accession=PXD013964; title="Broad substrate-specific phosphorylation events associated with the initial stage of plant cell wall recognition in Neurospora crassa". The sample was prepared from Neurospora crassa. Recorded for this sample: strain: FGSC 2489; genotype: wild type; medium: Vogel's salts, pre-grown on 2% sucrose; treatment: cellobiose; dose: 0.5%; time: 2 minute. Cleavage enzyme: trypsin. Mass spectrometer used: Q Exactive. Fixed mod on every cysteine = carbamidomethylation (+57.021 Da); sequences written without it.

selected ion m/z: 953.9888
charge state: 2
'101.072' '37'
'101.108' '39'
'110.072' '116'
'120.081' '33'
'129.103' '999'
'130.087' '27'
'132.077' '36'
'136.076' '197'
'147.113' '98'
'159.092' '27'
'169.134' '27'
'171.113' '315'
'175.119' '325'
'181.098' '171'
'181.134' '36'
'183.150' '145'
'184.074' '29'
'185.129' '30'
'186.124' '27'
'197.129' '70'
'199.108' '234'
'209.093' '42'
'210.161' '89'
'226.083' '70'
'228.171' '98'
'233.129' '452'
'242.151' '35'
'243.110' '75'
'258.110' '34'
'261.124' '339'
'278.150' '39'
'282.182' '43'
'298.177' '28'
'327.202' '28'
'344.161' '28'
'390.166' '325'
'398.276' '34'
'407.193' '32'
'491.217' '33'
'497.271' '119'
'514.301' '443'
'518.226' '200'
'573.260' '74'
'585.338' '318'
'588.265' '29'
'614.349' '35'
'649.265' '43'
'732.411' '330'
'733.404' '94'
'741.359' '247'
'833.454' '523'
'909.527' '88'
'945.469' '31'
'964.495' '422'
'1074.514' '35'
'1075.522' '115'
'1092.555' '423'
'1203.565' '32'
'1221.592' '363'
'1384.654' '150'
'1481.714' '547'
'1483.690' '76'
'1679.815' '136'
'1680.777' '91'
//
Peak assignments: 175.119 -> y_1 +R, 514.301 -> y_4 +PLE, 585.338 -> y_5 +A, 732.411 -> y_6 +F, 833.454 -> y_7 +T, 964.495 -> y_8 +M, 1092.555 -> y_9 +Q, 1221.592 -> y_10 +E, 1384.654 -> y_11 +Y, 1481.714 -> y_12 +P, 741.359 -> y_12++, 1679.815 -> y_14 +PT, 228.171 -> b_2 +KV, 497.271 -> y_4-NH3, 1075.522 -> y_9-NH3, 210.161 -> b_2-H2O, 101.108 -> a_1, 945.469 -> p-NH3++, 169.134 -> int(VP-CO), 171.113 -> int(PT-CO), 181.098 -> int(PT-H2O), 197.129 -> int(VP), 199.108 -> int(PT), 233.129 -> int(PY-CO), 258.110 -> int(EQ), 261.124 -> int(PY), 282.182 -> int(APL), 298.177 -> int(VPT), 390.166 -> int(PYE), 491.217 -> int(TPYE), 518.226 -> int(PYEQ), 588.265 -> int(PTPYE), 649.265 -> int(PYEQM), 101.072 -> Imm-Q, 120.081 -> Imm-F, 136.076 -> Imm-Y
Candidate peptides:
1) KVPTPYEQMTFAPLER: 0.99
Mods: none | Theoretical neutral mass: 1905.9659 Da | Error: -1.5 ppm | Share of listed intensity explained: 75% | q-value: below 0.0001 | Observed mass: 1905.963 Da